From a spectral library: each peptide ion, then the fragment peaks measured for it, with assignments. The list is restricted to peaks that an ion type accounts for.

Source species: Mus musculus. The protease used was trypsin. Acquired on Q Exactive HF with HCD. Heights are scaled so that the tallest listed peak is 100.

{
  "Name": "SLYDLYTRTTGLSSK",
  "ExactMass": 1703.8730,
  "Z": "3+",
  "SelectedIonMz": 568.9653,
  "mz": [129.1024, 130.0865, 136.0758, 143.1180, 147.1129, 171.1127, 173.1286, 201.1233, 216.1340, 229.1195, 234.1454, 251.1031, 279.0976, 321.1769, 392.1829, 491.2782, 548.2881, 557.3007, 613.8410, 671.3555, 743.8821, 752.8868, 950.5216, 1113.5854, 1271.6334],
  "i": [16, 10, 50, 5, 19, 4, 100, 34, 3, 5, 10, 3, 7, 8, 3, 3, 3, 11, 24, 26, 6, 65, 5, 3, 3],
  "ion": ["y1-H2O", "y1-NH3", "Y immonium", "int(GL-CO)", "y1", "int(GL)", "a2", "b2", "y2-H2O", "int(DL)", "y2", "int(YD-CO)", "int(YD)", "y3", "int(LYD)", "y5", "y10-H2O²⁺", "y10²⁺", "y11²⁺", "y12²⁺", "y13-H2O²⁺", "y13²⁺", "y9", "y10", "b11"]
}
P(correct): 99%